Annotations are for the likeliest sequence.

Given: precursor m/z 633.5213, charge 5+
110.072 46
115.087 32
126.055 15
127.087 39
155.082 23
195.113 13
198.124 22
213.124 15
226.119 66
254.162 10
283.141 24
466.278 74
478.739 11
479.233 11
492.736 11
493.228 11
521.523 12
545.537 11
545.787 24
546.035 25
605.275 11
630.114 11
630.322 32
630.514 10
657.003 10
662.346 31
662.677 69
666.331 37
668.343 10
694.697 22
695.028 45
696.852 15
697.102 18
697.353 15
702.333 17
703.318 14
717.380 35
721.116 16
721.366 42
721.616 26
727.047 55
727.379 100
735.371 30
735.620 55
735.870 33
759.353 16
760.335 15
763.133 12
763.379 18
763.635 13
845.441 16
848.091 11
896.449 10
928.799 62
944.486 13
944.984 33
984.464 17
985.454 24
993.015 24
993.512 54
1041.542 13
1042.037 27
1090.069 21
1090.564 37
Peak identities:
ion	m/z
y2+	213.124
y4+	466.278
y7+	717.380
y8+	845.441
y17++	896.449
y18++	944.984
y18+++	630.322
y19++	993.512
y19+++	662.677
y20++	1042.037
y20+++	695.028
y21++	1090.564
y21+++	727.379
y27+++	928.799
b2+	226.119
b3+	283.141
b10+	984.464
b10++	492.736
y2-H2O+	195.113
y9-NH3++	479.233
a2+	198.124
p-NH3^5	630.114
internal GP-CO	127.087
internal GP	155.082
internal RP	254.162
Imm-H	110.072
Likeliest peptide: PQGPPQQGGHPPPPQGRPQGPPQ[Deamidated]QGGHPRPP
Estimated confidence: 0.35
Runners-up: PQGPPQQGGHPPPPQ[Deamidated]GRPQGPPQQGGHPRPP (0.25); PQGPPQQGGHPPPPQGRPQ[Deamidated]GPPQQGGHPRPP (0.20)
Neutral mass: 3162.570 Da

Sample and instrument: Sampled organism(s): Homo sapiens. Recorded for this sample: material: stimulated saliva; extract: LysC and trypsin digest; method: nano-LC C18 reversed phase, Q Exactive HF, top12 DDA HCD. Fragmented using HCD.